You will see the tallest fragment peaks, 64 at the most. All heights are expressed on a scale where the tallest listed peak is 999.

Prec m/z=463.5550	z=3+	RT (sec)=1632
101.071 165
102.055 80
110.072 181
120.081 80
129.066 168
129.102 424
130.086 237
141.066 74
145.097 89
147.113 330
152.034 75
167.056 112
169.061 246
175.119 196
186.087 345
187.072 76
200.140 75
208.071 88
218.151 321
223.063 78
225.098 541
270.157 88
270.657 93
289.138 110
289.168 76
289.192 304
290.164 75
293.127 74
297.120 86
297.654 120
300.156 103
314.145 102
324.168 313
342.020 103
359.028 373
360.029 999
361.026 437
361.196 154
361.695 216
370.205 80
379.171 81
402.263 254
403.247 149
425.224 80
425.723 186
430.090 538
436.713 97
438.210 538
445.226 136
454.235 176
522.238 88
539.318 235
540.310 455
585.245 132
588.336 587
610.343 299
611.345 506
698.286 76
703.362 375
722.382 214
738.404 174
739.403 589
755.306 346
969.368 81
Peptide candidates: {"SHVNM[+15.9949]TDGEIAAK": 0.99}
Modifications: oxidation on M5 | Chemical formula: C56H93N17O22S | Monoisotopic mass: 1387.6402 Da | Bond coverage: 9 of 12 | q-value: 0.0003 | Protein's organism: Segatella baroniae | Residues whose order the peaks leave open: S1-H2, G8-I10
Peak identities:
y6 588.34
b2 225.10
b4 438.21
y1-H2O 129.10
y7 703.36
y1 147.11
y2 218.15
b3 324.17
y1-NH3 130.09
imm. H 110.07
b5 585.25
GEI internal 300.16
y3++ 145.10
b9-H2O 969.37
imm. E 102.06
y2-H2O 200.14
b5++ 293.13

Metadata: Source species: Segatella baroniae B14. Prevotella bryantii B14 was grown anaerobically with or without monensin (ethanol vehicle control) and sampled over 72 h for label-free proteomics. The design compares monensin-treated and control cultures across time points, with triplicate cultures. Conditions of this sample: strain: B14; material: cells; medium: M2-B. Digestion protease: trypsin. Recorded with HCD fragmentation (instrument: Q Exactive HF).